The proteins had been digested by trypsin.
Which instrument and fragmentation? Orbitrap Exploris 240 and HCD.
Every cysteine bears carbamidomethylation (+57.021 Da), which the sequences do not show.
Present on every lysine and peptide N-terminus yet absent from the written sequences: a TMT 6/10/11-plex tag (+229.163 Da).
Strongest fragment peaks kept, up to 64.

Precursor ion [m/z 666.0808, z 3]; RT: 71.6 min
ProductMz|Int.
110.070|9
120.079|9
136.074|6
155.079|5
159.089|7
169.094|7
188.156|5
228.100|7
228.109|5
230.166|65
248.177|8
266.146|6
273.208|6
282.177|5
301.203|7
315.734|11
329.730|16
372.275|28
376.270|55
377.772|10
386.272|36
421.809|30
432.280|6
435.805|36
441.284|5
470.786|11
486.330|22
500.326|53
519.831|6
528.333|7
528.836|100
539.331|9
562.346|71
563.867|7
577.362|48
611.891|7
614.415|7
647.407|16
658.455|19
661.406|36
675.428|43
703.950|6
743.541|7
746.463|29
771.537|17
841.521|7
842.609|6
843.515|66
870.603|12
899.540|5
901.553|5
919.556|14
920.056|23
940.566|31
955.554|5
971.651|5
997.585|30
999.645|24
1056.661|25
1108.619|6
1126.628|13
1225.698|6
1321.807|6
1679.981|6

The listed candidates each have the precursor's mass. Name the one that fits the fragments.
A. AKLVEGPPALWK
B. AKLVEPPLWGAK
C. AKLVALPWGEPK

A
Compare the matched b and y ions: 24 for A, 13 for B and 10 for C.

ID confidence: secure, 99%
Peak labels: 155.079 [int. GP], 159.089 [immonium W], 169.094 [int. PA], 230.166 [intact tag], 266.146 [int. PPA], 273.208 [a(1)+], 282.177 [int. PAL], 301.203 [b(1)+], 329.730 [b(2)++], 376.270 [y(1)+], 386.272 [b(3)++], 435.805 [b(4)++], 470.786 [y(6)++], 500.326 [b(5)++], 519.831 [b(6)-H2O++], 528.836 [b(6)++], 562.346 [y(2)+], 577.362 [b(7)++], 658.455 [b(2)+], 661.406 [b(9)++], 675.428 [y(3)+], 743.541 [a(3)+], 746.463 [y(4)+], 771.537 [b(3)+], 842.609 [a(4)+], 843.515 [y(5)+], 870.603 [b(4)+], 940.566 [y(6)+], 971.651 [a(5)+], 997.585 [y(7)+], 999.645 [b(5)+], 1056.661 [b(6)+], 1108.619 [y(8)-H2O+], 1126.628 [y(8)+], 1225.698 [y(9)+], 1321.807 [b(9)+]